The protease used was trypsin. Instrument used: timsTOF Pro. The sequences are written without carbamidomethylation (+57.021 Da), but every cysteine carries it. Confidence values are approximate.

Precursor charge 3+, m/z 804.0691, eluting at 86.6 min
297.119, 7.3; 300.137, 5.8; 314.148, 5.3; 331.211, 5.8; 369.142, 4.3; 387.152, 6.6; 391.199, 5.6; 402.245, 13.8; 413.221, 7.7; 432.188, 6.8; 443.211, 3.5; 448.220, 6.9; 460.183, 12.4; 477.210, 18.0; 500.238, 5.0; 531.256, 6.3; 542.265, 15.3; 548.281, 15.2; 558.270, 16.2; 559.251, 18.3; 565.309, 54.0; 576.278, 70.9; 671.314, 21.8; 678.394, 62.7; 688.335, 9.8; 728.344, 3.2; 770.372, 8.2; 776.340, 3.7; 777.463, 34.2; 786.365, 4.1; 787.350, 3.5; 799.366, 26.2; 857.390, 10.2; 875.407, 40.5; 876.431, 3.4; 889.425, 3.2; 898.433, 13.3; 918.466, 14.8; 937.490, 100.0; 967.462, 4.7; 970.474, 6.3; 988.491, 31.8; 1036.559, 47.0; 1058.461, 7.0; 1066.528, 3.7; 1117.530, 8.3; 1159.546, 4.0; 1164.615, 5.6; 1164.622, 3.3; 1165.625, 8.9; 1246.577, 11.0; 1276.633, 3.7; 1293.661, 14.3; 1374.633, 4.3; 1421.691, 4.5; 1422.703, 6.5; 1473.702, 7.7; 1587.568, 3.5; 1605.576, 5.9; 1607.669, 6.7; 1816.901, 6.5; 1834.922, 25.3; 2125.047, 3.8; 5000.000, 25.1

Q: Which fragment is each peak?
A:
331.211 → y3
402.245 → y4
565.309 → y5
678.394 → y6
777.463 → y7
937.490 → y8
1036.559 → y9
1164.622 → y10
1293.661 → y11
1422.703 → y12
1834.922 → y16
314.148 → b3
477.210 → b4
576.278 → b5
875.407 → b8
988.491 → b9
1117.530 → b10
1246.577 → b11
1374.633 → b12
1473.702 → b13
548.281 → y5-NH3
1276.633 → y11-NH3
1816.901 → y16-H2O
297.119 → b3-NH3
460.183 → b4-NH3
558.270 → b5-H2O
559.251 → b5-NH3
786.365 → b7-H2O
787.350 → b7-NH3
857.390 → b8-H2O
970.474 → b9-H2O
300.137 → internal PMA
369.142 → internal EEQ-H2O
387.152 → internal EEQ
391.199 → internal QYV
413.221 → internal PMAI
443.211 → internal AIEE
448.220 → internal GQYV
500.238 → internal IEEQ
542.265 → internal PMAIE

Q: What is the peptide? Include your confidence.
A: QGQYVPMAIEEQVCVIYAGVR (99%)